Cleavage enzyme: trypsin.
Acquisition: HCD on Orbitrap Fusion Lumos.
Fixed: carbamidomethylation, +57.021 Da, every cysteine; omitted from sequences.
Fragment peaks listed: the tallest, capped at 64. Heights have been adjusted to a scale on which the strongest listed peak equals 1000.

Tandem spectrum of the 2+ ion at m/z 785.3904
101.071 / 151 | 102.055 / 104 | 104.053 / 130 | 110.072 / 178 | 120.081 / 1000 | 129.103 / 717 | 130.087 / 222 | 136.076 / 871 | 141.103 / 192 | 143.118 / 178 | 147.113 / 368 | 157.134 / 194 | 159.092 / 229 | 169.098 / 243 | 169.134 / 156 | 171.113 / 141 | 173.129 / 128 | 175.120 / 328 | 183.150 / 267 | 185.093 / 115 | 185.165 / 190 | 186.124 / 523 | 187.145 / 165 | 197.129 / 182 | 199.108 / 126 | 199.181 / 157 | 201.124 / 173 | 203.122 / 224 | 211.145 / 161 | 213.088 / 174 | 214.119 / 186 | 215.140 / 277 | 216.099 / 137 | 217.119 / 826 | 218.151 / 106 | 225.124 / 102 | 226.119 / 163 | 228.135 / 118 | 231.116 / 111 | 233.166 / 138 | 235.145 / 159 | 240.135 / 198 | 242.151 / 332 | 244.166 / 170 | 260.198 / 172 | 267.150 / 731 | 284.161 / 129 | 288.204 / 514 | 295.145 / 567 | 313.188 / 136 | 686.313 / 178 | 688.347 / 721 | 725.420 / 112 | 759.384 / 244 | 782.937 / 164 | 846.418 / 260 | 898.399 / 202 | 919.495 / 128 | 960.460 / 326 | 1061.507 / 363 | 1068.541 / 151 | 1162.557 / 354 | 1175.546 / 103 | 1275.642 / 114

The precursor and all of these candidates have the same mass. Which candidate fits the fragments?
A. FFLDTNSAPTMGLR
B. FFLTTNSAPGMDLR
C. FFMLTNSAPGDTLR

Choice B, FFLTTNSAPGMDLR.

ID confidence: confident
Annotated peaks:
104.053,immonium M
120.081,immonium F
175.120,y1
226.119,internal APG
267.150,a2
288.204,y2
295.145,b2
688.347,y6
759.384,y7
846.418,y8
960.460,y9
1061.507,y10
1162.557,y11
1275.642,y12